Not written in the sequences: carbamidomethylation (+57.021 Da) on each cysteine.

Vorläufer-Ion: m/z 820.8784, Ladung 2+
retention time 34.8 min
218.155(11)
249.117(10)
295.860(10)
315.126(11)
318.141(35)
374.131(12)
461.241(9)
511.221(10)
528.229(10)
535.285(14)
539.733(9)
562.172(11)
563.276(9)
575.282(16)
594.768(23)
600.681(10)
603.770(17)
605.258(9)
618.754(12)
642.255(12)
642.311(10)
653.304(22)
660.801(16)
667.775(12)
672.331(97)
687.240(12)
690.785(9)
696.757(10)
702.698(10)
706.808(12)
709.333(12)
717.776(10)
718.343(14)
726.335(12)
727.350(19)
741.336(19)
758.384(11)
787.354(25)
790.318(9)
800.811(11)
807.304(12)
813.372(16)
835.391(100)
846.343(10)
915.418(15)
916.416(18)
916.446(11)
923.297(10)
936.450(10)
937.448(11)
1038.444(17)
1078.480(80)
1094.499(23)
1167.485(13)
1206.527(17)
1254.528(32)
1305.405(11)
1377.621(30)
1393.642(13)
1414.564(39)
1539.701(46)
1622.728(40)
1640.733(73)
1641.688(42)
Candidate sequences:
- TFSVQYQDPNGQEK, probability 99%
Modified residues: none | Formula: C71H105N19O26 | Calculated mass: 1639.7478 Da | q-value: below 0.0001 | Source protein: Desmocollin-2 (LOC106569170, A0A1S3LXP8) | Position in protein: 93-106 | Residues whose order the peaks leave open: F2-S3, G11-K14
Fragment annotation:
| m/z | ion |
|---|---|
| 315.126 | int(GQE) |
| 318.141 | b3-H2O |
| 461.241 | y4 |
| 535.285 | a5 |
| 563.276 | b5 |
| 575.282 | y5 |
| 594.768 | y10-H2O 2+ |
| 603.770 | y10 2+ |
| 653.304 | y11 2+ |
| 672.331 | y6 |
| 709.333 | b6-NH3 |
| 726.335 | b6 |
| 787.354 | y7 |
| 915.418 | y8 |
| 1078.480 | y9 |
| 1206.527 | y10 |
| 1539.701 | y13 |

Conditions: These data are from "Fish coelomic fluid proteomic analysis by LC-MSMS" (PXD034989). The digestion used trypsin. The instrument was timsTOF Pro.